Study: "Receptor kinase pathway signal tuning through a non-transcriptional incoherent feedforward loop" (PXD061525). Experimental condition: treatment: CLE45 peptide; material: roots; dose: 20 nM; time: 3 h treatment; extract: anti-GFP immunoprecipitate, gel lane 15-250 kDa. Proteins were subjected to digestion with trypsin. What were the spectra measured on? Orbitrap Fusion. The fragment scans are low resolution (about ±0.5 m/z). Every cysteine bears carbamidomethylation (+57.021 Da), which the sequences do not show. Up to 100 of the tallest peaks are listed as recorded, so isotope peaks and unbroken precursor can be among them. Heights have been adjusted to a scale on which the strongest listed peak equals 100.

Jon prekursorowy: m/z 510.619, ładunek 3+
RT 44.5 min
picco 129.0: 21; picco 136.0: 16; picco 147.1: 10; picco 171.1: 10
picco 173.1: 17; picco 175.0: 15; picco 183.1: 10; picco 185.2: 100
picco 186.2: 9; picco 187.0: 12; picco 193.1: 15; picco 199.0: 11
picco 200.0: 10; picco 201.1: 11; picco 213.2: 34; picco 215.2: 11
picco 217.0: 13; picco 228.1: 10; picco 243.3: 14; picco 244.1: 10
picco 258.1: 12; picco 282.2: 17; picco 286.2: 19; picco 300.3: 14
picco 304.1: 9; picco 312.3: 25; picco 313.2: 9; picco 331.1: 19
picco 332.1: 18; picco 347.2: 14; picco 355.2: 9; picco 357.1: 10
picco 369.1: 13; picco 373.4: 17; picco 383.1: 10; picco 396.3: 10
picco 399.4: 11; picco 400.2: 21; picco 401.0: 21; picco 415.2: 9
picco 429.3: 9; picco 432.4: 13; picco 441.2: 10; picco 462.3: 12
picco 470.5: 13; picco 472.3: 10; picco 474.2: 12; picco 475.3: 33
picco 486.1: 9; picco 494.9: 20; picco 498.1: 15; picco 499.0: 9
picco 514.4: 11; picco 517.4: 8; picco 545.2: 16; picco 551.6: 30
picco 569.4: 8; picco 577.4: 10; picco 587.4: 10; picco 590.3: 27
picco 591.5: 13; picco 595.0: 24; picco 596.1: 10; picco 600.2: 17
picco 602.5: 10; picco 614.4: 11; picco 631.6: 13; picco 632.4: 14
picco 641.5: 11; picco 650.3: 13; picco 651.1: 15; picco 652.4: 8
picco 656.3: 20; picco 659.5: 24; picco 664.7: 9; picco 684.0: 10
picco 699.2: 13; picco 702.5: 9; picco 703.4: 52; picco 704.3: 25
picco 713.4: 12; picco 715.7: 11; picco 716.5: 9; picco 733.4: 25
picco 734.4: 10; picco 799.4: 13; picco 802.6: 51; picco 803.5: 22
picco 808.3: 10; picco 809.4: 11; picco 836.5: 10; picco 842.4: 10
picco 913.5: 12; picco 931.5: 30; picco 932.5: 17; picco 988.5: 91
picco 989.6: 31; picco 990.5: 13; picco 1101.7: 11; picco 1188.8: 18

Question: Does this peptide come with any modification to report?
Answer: No, none.

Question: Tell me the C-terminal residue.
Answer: K (lysine).

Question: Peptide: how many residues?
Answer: 14 residues in total.

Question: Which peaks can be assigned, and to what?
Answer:
m/z 147.1: y1
m/z 185.2: a2
m/z 213.2: b2
m/z 347.2: y3
m/z 429.3: b4
m/z 475.3: y4
m/z 494.9: y9^2
m/z 514.4: a5
m/z 551.6: y10^2
m/z 590.3: y5
m/z 591.5: y5 iso1
m/z 595.0: y11^2
m/z 659.5: y12^2
m/z 703.4: y6
m/z 704.3: y6 iso1
m/z 802.6: y7
m/z 803.5: y7 iso1
m/z 931.5: y8
m/z 932.5: y8 iso1
m/z 988.5: y9
m/z 989.6: y9 iso1
m/z 1101.7: y10
m/z 1188.8: y11

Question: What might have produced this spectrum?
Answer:
  VIESLGEVLDKAEK [0.99]

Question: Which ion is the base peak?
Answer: m/z 185.2 represents a2, namely the first 2 residues (VI), charge 1+, minus CO.

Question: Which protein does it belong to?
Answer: Translation initiation factor IF-2, chloroplastic (At1g17220, Q9SHI1), residues 147 to 160 (shared; other genes: 1).

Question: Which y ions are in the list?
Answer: y1, y3, y4, y5, y6, y7, y8, y9, y10, y11 and y12.